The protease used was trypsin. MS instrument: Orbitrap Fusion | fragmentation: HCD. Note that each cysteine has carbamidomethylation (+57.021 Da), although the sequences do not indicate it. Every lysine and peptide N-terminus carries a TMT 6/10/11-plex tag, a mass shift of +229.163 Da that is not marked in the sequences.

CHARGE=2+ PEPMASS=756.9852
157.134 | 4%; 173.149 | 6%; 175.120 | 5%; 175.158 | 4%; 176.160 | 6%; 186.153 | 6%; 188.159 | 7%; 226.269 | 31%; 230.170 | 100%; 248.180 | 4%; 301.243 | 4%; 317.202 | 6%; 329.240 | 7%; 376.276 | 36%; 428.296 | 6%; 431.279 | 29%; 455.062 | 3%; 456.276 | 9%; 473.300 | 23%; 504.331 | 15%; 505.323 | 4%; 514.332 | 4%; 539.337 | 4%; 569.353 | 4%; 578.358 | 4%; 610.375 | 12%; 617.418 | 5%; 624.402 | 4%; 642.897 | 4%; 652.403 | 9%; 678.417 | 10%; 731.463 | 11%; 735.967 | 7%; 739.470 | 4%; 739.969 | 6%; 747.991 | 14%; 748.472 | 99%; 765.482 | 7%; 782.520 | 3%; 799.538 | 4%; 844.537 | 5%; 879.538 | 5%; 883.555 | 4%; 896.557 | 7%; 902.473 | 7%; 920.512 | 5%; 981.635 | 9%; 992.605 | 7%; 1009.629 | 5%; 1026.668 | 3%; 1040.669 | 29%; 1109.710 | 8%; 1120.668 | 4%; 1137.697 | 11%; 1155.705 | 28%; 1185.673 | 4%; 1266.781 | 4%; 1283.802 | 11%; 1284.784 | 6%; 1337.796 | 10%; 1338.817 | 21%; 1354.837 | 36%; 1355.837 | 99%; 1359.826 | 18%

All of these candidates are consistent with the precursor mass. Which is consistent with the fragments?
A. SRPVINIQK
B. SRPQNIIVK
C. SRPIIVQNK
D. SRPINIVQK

Answer: A (SRPVINIQK). The number of matched b and y ions is 14 for A, 6 for B, 6 for C and 9 for D.

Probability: 99%
Peak identities:
mz,ion
376.28,y1
504.33,y2
617.42,y3
731.46,y4
844.54,y5
1040.67,y7
317.20,b1
473.30,b2
782.52,b5
896.56,b6
1009.63,b7
505.32,b7++
1137.70,b8
569.35,b8++
456.28,b2-NH3
652.40,b4-NH3
765.48,b5-NH3
879.54,b6-NH3
992.61,b7-NH3
1120.67,b8-NH3
981.64,a7
747.99,prec-H2O++
748.47,prec-NH3++
230.17,tag ion